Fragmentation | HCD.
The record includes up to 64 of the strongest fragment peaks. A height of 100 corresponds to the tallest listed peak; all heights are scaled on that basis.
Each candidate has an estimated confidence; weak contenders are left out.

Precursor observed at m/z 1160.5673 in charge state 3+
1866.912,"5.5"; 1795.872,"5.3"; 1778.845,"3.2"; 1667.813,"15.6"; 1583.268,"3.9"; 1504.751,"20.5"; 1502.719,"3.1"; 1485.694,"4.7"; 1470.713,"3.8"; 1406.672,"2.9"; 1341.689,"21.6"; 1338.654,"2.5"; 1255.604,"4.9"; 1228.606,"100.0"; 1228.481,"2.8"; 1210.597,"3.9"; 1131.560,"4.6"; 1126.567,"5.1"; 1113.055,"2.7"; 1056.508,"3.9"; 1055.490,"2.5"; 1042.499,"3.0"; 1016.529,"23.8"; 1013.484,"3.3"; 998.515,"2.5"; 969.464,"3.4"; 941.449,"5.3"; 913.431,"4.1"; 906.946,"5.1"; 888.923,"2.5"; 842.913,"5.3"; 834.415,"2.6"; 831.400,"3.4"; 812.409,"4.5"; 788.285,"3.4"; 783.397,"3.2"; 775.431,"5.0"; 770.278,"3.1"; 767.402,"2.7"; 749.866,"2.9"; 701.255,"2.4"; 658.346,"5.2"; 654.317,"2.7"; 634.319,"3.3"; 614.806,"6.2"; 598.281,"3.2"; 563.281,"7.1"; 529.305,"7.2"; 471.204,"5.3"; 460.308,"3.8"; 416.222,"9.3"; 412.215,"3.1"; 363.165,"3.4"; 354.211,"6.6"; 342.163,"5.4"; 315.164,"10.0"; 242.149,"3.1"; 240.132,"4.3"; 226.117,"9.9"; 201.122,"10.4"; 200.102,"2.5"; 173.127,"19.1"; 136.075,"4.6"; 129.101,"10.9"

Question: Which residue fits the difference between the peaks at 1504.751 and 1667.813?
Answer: Peak-to-peak difference 163.062; matches tyrosine (Y), residue mass 163.063.

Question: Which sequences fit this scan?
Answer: SINPQKDETLETEKAQYYLPDGSTIEIGPSR [99%]

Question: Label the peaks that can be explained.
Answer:
- y4+, 416.222
- y5+, 529.305
- y6+, 658.346
- y10+, 1016.529
- y11+, 1131.560
- y12+, 1228.606
- y12++, 614.806
- y13+, 1341.689
- y14+, 1504.751
- y15+, 1667.813
- y15++, 834.415
- y16+, 1795.872
- y17+, 1866.912
- y20++, 1113.055
- y25++, 1406.672
- y26++, 1470.713
- y28++, 1583.268
- b2+, 201.122
- b3+, 315.164
- b4+, 412.215
- b7+, 783.397
- b9+, 1013.484
- b10+, 1126.567
- b11+, 1255.604
- b13+, 1485.694
- b15++, 842.913
- b16++, 906.946
- y4-NH3++, 200.102
- y10-H2O+, 998.515
- y12-H2O+, 1210.597
- y16-NH3+, 1778.845
- b12-H2O+, 1338.654
- a2+, 173.127
- int. PQ, 226.117
- int. PQK, 354.211
- int. AQY, 363.165
- int. PQKDE, 598.281
- imm(Y), 136.075

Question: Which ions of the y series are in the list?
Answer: y4, y5, y6, y10, y11, y12, y13, y14, y15, y16, y17, y20, y25, y26 and y28.